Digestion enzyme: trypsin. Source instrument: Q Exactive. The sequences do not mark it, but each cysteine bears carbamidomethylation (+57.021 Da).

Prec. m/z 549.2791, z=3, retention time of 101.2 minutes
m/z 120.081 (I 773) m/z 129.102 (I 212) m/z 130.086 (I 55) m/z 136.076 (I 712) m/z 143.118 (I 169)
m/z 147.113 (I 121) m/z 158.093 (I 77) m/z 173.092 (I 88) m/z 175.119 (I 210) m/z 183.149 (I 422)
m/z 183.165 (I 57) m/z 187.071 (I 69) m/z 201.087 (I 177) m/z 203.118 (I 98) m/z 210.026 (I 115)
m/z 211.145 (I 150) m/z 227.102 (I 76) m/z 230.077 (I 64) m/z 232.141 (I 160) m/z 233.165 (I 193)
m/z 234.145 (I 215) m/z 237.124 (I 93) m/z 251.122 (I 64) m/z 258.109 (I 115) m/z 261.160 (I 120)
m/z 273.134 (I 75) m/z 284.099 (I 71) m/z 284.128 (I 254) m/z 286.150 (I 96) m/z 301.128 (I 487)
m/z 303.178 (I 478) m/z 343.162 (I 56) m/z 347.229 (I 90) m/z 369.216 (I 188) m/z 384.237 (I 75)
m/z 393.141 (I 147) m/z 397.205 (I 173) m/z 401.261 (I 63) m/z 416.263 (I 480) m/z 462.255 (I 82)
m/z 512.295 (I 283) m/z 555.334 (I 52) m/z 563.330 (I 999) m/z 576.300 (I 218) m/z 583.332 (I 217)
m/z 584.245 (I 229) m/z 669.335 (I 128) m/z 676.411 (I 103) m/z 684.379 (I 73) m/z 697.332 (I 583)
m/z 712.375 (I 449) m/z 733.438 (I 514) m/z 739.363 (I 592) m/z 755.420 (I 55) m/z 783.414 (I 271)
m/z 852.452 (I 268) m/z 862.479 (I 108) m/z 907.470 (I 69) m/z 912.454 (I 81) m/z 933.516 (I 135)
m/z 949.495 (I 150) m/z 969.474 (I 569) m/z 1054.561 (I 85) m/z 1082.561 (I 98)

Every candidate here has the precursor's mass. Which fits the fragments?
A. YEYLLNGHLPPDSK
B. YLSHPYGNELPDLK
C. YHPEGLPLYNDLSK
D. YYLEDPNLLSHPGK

Answer: C

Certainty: 99%
Assignments: 136.076 = Imm-Y | 739.363 = y6 | 697.332 = b6 | 301.128 = b2 | 852.452 = y7 | 584.245 = b5 | 576.300 = y5 | 234.145 = y2 | 129.102 = y1-H2O | 397.205 = PEGL internal | 949.495 = y8 | 393.141 = YND internal | 669.335 = a6 | 147.113 = y1 | 347.229 = y3 | 462.255 = y4 | 273.134 = a2 | 907.470 = b8 | 343.162 = NDL internal | 130.086 = y1-NH3
Probable co-eluting peptide: RLNQAEAEGIFLAGR/3 at m/z 548.97, with 175.119 = y1 | 232.141 = y2 | 303.178 = y3 | 384.237 = b3 | 416.263 = y4 | 512.295 = b4 | 563.330 = y5 | 583.332 = b5 | 676.411 = y6 | 712.375 = b6 | 733.438 = y7 | 783.414 = b7 | 862.479 = y8 | 912.454 = b8 | 933.516 = y9 | 969.474 = b9 | 1082.561 = b10